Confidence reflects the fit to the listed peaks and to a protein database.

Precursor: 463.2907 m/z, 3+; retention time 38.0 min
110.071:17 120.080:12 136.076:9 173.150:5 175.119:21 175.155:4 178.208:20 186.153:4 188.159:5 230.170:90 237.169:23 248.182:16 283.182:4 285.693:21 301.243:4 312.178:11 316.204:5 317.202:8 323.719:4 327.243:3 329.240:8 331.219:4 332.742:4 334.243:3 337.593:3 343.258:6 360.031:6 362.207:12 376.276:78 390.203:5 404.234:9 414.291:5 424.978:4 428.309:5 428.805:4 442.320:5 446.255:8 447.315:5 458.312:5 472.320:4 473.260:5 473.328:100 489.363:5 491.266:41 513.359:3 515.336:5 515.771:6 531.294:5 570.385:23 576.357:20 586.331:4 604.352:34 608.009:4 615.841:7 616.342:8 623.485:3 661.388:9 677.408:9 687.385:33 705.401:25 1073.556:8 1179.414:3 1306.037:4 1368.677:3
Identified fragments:
| m/z | ion |
|---|---|
| 230.170 | tag ion |
| 237.169 | y2++ |
| 285.693 | y3++ |
| 317.202 | b1 |
| 376.276 | y1 |
| 404.234 | b2 |
| 473.260 | b3-H2O |
| 473.328 | y2 |
| 491.266 | b3 |
| 570.385 | y3 |
| 576.357 | a4 |
| 586.331 | b4-H2O |
| 604.352 | b4 |
| 677.408 | a5 |
| 687.385 | b5-H2O |
| 705.401 | b5 |
Top hit: [TMT6plex]-SSSLTLPPK[TMT6plex]
ID confidence: almost certain
Could also be: n/a
Elemental formula: C57[13C]8H112N12[15N]2O18
Calculated mass: 1386.8488 Da
Mass error: +1.1 ppm
Share of listed intensity explained: 62%
Organism: Mus musculus
Measured neutral mass: 1386.850 Da
Order taken from the database: none

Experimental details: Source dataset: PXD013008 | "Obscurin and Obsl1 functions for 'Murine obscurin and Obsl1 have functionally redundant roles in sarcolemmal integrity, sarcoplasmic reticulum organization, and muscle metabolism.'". The biological source of the sample is Mus musculus. Sample conditions: run type: fraction series; material: soleus muscle. The digestion used trypsin. Note that the data were acquired on LTQ Orbitrap Elite with HCD fragmentation.